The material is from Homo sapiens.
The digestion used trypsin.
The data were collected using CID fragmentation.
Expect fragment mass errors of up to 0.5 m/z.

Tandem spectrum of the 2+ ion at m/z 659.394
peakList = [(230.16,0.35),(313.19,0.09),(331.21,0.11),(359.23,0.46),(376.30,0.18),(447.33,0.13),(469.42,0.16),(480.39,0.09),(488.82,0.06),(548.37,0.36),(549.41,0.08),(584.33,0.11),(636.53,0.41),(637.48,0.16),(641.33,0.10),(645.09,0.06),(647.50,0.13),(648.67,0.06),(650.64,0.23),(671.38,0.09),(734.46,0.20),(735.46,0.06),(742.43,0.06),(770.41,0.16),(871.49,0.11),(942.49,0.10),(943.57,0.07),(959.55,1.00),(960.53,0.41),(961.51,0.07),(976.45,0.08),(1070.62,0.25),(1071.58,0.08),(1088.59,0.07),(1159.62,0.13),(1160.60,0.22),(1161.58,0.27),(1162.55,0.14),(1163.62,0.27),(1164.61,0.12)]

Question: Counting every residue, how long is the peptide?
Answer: 8 residues long.

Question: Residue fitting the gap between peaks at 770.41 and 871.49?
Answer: A gap of 101.08 fits threonine (T), residue mass 101.05.

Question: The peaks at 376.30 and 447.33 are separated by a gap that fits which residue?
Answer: Observed 71.03, residue mass 71.04, matched to alanine (A).

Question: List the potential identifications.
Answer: (+229.16)-T(+27.99)PQSVTAK(+229.16) (strong, 90%)

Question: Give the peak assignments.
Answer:
| m/z | ion |
|---|---|
| 331.21 | a1 |
| 359.23 | b1 |
| 376.30 | y1 |
| 447.33 | y2 |
| 480.39 | y7^2+ |
| 548.37 | y3 |
| 549.41 | y3 13C |
| 584.33 | b3 |
| 647.50 | y4 |
| 648.67 | y4 13C |
| 650.64 | parent-H2O^2+ |
| 671.38 | b4 |
| 734.46 | y5 |
| 735.46 | y5 13C |
| 742.43 | a5 |
| 770.41 | b5 |
| 871.49 | b6 |
| 942.49 | b7 |
| 943.57 | b7 13C |
| 959.55 | y7 |
| 960.53 | y7 13C |

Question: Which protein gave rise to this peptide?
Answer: Protein LYRIC (MTDH, Q86UE4), residues 143 to 150.

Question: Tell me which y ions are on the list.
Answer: y1, y2, y3, y4, y5 and y7.